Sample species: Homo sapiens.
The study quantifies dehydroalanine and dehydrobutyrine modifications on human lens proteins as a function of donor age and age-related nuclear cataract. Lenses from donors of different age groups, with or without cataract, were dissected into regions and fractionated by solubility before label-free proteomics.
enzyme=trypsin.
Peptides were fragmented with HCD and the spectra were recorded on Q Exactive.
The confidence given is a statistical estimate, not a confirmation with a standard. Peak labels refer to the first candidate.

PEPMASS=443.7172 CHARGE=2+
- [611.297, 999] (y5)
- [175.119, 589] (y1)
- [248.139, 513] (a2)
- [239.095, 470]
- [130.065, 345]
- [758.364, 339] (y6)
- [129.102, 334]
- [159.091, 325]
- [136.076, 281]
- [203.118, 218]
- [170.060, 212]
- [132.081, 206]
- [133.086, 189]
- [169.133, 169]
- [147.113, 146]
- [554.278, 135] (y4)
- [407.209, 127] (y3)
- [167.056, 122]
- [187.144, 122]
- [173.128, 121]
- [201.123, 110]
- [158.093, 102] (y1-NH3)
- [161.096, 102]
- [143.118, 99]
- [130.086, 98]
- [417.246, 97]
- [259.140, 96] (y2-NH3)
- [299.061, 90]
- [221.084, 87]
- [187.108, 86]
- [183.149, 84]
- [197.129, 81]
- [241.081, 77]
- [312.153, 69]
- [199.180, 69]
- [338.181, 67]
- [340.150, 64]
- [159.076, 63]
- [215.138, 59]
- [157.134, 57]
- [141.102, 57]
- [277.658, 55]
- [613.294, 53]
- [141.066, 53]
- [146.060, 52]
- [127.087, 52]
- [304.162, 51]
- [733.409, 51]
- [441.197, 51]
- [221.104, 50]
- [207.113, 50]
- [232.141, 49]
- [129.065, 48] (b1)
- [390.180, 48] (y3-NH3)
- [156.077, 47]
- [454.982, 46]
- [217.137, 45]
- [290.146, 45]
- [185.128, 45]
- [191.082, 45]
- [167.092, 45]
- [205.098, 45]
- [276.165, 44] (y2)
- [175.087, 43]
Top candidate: [Carbamidomethyl]-AFGFMTR - 0.90
Modified residues: carbamidomethylation on the N-terminus
Molecular formula: C40H59N11O10S
Theoretical neutral mass: 885.4167 Da
Precursor error: +3.5 ppm
Share of listed intensity explained: 35%
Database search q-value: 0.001
Protein's organism: Homo sapiens
Measured neutral mass: 885.420 Da